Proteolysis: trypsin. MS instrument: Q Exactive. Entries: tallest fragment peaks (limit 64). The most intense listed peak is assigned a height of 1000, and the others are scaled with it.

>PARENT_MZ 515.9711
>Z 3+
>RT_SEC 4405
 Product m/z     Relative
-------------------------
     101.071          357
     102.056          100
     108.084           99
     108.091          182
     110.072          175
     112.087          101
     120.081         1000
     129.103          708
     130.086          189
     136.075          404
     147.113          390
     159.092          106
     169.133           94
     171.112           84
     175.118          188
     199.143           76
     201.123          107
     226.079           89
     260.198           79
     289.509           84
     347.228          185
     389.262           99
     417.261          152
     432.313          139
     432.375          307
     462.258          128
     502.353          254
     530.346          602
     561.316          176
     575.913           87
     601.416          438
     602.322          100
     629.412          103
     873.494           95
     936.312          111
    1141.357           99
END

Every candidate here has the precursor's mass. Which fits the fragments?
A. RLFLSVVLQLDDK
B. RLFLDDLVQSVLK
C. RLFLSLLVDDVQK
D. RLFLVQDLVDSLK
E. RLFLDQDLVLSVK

Answer: D, RLFLVQDLVDSLK.

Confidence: confident, 99%
Assignments: 101.071 -> imm(Q), 112.087 -> imm(R-NH3), 120.081 -> imm(F), 129.103 -> y1-H2O, 130.086 -> y1-NH3, 147.113 -> y1, 201.123 -> int. SL, 260.198 -> y2, 347.228 -> y3, 389.262 -> a3, 417.261 -> b3, 462.258 -> y4, 502.353 -> a4, 530.346 -> b4, 601.416 -> a5, 629.412 -> b5